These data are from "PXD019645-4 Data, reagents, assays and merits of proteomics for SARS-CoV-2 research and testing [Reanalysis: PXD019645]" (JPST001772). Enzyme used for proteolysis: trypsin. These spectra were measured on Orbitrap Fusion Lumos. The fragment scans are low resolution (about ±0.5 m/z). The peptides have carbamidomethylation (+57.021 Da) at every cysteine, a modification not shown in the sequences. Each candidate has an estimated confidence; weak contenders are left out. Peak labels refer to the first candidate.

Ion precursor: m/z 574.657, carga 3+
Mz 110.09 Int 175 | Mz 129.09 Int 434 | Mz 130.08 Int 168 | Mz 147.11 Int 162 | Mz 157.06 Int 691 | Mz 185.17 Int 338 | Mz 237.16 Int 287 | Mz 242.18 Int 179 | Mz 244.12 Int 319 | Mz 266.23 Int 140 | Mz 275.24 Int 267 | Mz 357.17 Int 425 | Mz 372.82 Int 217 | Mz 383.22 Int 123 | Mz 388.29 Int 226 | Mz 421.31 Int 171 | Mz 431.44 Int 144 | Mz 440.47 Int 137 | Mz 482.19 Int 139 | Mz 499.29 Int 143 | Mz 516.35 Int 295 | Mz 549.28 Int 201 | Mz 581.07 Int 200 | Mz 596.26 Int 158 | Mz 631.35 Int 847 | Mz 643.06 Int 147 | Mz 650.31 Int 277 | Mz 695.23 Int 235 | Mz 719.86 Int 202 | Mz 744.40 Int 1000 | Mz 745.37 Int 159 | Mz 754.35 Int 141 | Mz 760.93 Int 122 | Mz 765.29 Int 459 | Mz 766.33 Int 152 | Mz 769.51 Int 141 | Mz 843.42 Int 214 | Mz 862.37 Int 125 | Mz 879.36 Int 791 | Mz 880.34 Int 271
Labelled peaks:
m/z 110.09: Imm-H
m/z 129.09: y(1)-H2O+
m/z 147.11: y(1)+
m/z 157.06: a(2)+
m/z 185.17: b(2)+
m/z 266.23: b(3)-H2O+ or b(5)-H2O++
m/z 275.24: y(2)+ or b(5)++
m/z 372.82: y(6)++
m/z 383.22: b(7)++
m/z 388.29: y(3)+
m/z 421.31: b(4)+
m/z 440.47: b(8)++
m/z 499.29: y(4)-NH3+
m/z 516.35: y(4)+
m/z 549.28: b(5)+
m/z 631.35: y(5)+
m/z 650.31: b(6)+
m/z 719.86: y(12)++
m/z 744.40: y(6)+
m/z 745.37: y(6)+ iso1
m/z 765.29: b(7)+
m/z 766.33: b(7)+ iso1
m/z 769.51: y(13)++
m/z 843.42: y(7)+
m/z 862.37: b(8)-NH3+
m/z 879.36: b(8)+
m/z 880.34: b(8)+ iso1
Hits: {"AIVHQTDNVIDQLKK": 0.99}
Chemical formula: C75H128N22O24; Calculated monoisotopic mass: 1720.9472 Da; Bond coverage: 12 of 14; Observed mass: 1720.949 Da; Order not shown by the fragments: A1-I2, L13-K14